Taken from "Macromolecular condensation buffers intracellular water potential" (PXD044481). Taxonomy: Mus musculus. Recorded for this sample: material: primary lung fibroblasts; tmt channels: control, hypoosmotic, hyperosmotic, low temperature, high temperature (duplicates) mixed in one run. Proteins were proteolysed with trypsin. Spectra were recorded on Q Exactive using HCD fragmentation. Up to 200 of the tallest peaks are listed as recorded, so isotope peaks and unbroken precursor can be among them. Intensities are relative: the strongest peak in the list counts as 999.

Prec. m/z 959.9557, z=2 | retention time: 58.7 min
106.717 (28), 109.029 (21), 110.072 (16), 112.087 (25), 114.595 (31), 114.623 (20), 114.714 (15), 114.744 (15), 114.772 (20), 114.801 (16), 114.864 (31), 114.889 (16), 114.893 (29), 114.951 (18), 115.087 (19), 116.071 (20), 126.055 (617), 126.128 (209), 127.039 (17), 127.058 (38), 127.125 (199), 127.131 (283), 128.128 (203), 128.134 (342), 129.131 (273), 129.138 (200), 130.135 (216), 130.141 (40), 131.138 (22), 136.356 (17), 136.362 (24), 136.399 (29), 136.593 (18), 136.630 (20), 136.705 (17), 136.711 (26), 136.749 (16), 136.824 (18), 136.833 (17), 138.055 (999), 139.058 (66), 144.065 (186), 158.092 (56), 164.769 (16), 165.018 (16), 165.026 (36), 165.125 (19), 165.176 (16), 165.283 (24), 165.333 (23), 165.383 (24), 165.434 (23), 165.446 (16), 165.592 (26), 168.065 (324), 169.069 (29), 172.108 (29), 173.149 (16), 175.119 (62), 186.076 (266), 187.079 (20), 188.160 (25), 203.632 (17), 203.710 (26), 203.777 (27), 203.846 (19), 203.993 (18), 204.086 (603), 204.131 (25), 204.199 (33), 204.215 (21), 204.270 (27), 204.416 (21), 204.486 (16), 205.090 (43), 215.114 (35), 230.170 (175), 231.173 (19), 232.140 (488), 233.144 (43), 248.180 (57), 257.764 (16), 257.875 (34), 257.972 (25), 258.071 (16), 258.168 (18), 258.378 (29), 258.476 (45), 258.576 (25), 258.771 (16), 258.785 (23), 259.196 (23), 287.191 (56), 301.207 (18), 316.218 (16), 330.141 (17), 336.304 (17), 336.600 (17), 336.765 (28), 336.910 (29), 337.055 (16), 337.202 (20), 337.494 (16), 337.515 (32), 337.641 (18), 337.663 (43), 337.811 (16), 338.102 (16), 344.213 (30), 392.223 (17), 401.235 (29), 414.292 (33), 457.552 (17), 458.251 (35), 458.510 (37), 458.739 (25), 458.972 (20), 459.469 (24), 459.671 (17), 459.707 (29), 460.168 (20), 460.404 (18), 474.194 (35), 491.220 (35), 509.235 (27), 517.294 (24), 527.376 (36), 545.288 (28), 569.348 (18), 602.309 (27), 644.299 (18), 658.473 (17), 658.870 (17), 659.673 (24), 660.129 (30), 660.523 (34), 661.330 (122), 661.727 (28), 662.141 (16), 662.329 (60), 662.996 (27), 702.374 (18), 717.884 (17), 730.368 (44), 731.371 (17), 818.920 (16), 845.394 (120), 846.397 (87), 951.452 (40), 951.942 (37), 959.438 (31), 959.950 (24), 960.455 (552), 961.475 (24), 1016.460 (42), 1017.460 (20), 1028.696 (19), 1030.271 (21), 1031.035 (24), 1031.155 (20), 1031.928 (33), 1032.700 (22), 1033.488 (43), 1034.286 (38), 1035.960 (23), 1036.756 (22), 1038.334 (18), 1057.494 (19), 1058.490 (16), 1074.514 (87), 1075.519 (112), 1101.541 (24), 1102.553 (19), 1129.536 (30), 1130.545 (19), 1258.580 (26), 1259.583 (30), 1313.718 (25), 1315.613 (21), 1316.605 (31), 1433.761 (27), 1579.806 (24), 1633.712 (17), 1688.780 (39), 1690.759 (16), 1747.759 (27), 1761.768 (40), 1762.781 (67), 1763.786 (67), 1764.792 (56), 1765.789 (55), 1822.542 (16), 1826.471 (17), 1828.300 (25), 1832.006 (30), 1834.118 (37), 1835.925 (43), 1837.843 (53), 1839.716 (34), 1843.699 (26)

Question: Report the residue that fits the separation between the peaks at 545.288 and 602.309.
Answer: Between the peaks lies a gap of 57.021, matching glycine (G), for which the residue mass is 57.021.

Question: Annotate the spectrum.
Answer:
* 175.119 = y1 +R
* 232.140 = y2 +G
* 491.220 = y5 +GSD
* 661.330 = y7 +GL
* 1074.514 = y11
* 287.191 = b1 +[+229.1629]-G
* 344.213 = b2 +G
* 401.235 = b3 +G
* 458.251 = b4 +G
* 545.288 = b5 +S
* 602.309 = b6 +G
* 730.368 = b7 +Q
* 845.394 = b8 +D
* 1016.460 = b10 +NG
* 1129.536 = b11 +L
* 1258.580 = b12 +E
* 1315.613 = b13 +G
* 158.092 = y1-NH3
* 215.114 = y2-NH3
* 330.141 = y3-NH3
* 474.194 = y5-NH3
* 644.299 = y7-NH3
* 1057.494 = y11-NH3
* 259.196 = a1
* 316.218 = a2
* 517.294 = a5
* 702.374 = a7
* 1101.541 = a11
* 951.452 = parent-NH3++
* 959.950 = parent++
* 112.087 = immonium R-NH3
* 230.170 = whole tag
* 126.128 = reporter
* 127.125 = reporter
* 127.131 = reporter
* 128.128 = reporter
* 128.134 = reporter
* 129.131 = reporter
* 129.138 = reporter
* 130.135 = reporter
* 130.141 = reporter
* 131.138 = reporter
* 231.173 = whole tag isotope
* 233.144 = y2 isotope
* 662.329 = y7 isotope
* 731.371 = b7 isotope
* 846.397 = b8 isotope
* 1017.460 = b10 isotope
* 1058.490 = y11-NH3 isotope
* 1075.519 = y11 isotope
* 1102.553 = a11 isotope
* 1130.545 = b11 isotope
* 1259.583 = b12 isotope
* 1316.605 = b13 isotope

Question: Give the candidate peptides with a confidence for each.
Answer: [+229.1629]-GGGGSGQDNGLEGLGSDGR, 0.99

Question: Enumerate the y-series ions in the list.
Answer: y1, y2, y5, y7 and y11.

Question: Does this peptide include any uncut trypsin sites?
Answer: No, none.